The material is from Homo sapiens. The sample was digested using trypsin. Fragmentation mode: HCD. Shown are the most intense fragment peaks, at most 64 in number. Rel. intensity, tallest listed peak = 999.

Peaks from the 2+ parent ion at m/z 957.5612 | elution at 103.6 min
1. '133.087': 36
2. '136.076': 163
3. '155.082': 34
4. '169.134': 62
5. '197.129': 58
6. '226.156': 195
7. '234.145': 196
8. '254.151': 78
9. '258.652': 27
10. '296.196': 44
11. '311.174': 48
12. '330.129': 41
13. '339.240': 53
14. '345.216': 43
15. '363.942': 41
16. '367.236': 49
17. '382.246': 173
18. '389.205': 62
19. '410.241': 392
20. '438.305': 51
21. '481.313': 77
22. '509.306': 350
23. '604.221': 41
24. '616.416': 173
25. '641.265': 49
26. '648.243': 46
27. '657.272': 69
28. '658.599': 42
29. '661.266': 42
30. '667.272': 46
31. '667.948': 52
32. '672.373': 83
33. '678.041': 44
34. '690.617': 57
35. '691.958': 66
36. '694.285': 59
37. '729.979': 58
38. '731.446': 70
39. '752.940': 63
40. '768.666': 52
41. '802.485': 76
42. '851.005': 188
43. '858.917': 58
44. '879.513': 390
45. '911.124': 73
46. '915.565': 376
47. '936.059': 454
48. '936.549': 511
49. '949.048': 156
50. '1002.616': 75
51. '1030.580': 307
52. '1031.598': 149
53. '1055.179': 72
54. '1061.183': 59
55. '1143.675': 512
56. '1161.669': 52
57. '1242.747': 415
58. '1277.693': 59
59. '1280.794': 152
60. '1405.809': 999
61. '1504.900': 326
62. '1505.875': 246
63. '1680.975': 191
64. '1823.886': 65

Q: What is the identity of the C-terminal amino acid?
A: Lysine (K)

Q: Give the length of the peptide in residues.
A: Length: 17 residues.

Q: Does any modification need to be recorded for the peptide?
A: Yes, list carbamylation on the N-terminus.

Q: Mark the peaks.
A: y2 234.145; y5 616.416; y6 731.446; y7 802.485; y8 915.565; y9 1030.580; y10 1143.675; y11 1242.747; y12 1405.809; y13(2+) 752.940; y15(2+) 851.005; y16(2+) 879.513; b3 311.174; b4 410.241; b5 509.306; b6 672.373; b15 1680.975; a4 382.246; a5 481.313; parent-17(2+) 949.048; internal GP 155.082; internal PV-28 169.134; internal PV 197.129; internal GPV 254.151; internal PVV 296.196; immonium Y 136.076

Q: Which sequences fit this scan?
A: (carb)-LGPVVYVLDLADRLISK (prob. 99%)

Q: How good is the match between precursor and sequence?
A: Theoretical m/z = 957.5566, thus error = +4.8 ppm.

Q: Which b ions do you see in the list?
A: b3, b4, b5, b6 and b15.